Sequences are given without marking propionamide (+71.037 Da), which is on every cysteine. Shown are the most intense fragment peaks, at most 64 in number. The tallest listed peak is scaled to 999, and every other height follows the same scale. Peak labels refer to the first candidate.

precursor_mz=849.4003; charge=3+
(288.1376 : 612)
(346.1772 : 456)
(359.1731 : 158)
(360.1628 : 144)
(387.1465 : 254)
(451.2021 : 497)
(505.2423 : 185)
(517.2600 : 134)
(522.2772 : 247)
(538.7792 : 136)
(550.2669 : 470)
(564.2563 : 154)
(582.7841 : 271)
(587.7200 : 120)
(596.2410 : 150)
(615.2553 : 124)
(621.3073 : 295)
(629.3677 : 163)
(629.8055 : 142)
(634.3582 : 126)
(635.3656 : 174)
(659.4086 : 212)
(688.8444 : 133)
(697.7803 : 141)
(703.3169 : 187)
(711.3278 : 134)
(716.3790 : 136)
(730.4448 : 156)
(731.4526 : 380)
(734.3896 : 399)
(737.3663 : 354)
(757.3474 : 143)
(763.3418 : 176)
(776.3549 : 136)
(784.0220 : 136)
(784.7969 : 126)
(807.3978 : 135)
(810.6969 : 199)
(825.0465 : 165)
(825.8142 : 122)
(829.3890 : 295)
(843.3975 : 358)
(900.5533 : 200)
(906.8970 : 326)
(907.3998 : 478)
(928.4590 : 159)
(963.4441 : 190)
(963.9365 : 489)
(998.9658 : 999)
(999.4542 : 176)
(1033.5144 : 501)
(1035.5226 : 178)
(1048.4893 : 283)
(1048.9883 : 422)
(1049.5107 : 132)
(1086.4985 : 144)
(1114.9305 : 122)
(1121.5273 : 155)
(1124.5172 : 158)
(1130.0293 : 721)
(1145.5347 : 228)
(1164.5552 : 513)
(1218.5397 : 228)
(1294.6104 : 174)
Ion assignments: y7 (737.3663) | y11 (1033.5144) | y11 2+ (517.2600) | y12 (1164.5552) | y12 2+ (582.7841) | y14 2+ (711.3278) | y17 2+ (906.8970) | y18 2+ (963.4441) | y19 2+ (998.9658) | y20 2+ (1048.4893) | y21 2+ (1130.0293) | b2 (288.1376) | b3 (451.2021) | b4 (550.2669) | b5 (621.3073) | b6 (734.3896) | y21-NH3 2+ (1121.5273) | b6-H2O (716.3790) | a4 (522.2772) | p-H2O 3+ (843.3975) | y17 2+ isotope (907.3998) | y20 2+ isotope (1048.9883)
Candidate: LCYVALDFEQEMAT(-h2o)AASSSSLEK
Certainty: 0.40

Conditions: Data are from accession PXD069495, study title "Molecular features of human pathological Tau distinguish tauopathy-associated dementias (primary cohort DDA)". This one is from Homo sapiens. Proteins were cut into peptides with trypsin. Instrument of acquisition: timsTOF Pro.